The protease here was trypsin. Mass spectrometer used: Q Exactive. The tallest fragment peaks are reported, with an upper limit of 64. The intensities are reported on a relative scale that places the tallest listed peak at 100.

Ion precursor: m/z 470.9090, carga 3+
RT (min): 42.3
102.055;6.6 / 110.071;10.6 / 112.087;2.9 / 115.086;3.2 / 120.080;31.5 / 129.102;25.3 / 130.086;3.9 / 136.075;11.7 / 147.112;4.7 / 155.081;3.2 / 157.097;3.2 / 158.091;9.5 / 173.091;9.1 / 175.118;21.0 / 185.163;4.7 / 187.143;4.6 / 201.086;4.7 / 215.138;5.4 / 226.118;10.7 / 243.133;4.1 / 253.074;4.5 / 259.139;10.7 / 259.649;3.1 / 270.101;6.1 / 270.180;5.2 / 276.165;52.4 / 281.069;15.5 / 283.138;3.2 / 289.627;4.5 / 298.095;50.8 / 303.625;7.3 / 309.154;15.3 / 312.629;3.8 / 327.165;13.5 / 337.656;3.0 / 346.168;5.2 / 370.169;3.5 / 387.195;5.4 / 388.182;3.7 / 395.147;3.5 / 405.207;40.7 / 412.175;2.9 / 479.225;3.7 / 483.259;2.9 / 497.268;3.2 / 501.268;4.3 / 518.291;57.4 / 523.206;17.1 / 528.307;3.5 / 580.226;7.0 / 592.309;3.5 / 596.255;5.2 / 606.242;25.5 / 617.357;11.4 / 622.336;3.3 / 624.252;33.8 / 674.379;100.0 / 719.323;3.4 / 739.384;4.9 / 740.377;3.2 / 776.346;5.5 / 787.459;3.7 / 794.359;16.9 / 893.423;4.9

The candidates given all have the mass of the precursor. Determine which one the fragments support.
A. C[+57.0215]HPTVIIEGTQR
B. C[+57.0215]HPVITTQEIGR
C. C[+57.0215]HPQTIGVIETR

C[+57.0215]HPQTIGVIETR (C). Matched b and y ions: 3 for A, 4 for B and 15 for C.

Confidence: 99%
Ion assignments: 102.055 imm E | 110.071 imm H | 112.087 imm R-NH3 | 129.102 GV-CO internal | 157.097 GV internal | 158.091 y1-NH3 | 175.118 y1 | 187.143 TI-CO internal | 215.138 TI internal | 226.118 PQ internal | 243.133 IE internal | 259.139 y2-NH3 | 259.649 y4^2+ | 270.101 a2 | 270.180 IGV internal | 276.165 y2 | 298.095 b2 | 303.625 b5-H2O^2+ | 309.154 PQT-H2O internal | 312.629 b5^2+ | 327.165 PQT internal | 387.195 y3-H2O | 388.182 y3-NH3 | 395.147 b3 | 405.207 y3 | 497.268 PQTIG internal | 501.268 y4-NH3 | 518.291 y4 | 523.206 b4 | 596.255 a5 | 606.242 b5-H2O | 617.357 y5 | 624.252 b5 | 674.379 y6 | 719.323 b6-H2O | 776.346 b7-H2O | 787.459 y7 | 794.359 b7 | 893.423 b8